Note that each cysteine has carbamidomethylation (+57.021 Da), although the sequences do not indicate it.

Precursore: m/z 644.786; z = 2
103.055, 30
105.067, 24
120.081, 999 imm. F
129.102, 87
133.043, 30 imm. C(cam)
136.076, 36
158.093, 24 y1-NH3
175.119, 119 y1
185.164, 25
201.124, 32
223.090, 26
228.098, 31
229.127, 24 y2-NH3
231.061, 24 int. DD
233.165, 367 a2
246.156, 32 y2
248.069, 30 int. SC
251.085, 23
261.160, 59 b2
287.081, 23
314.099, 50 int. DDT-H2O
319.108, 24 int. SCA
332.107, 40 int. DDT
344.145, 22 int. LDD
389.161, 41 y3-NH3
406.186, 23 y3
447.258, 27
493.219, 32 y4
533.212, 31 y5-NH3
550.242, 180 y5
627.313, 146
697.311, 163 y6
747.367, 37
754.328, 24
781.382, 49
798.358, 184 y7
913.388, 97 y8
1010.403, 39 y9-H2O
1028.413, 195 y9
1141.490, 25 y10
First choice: FLDDTFGSCAR [confident]
Monoisotopic mass: 1287.5554 Da
Bond coverage: 10 of 10
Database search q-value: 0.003
Observed mass: 1287.557 Da
Order not shown by the fragments: none

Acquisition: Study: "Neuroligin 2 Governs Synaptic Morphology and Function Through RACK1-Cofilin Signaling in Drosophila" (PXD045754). Sample organism: Drosophila melanogaster. Sample details: extract: affinity pull-down. Digest: trypsin. Instrument: Q Exactive; fragmentation: HCD.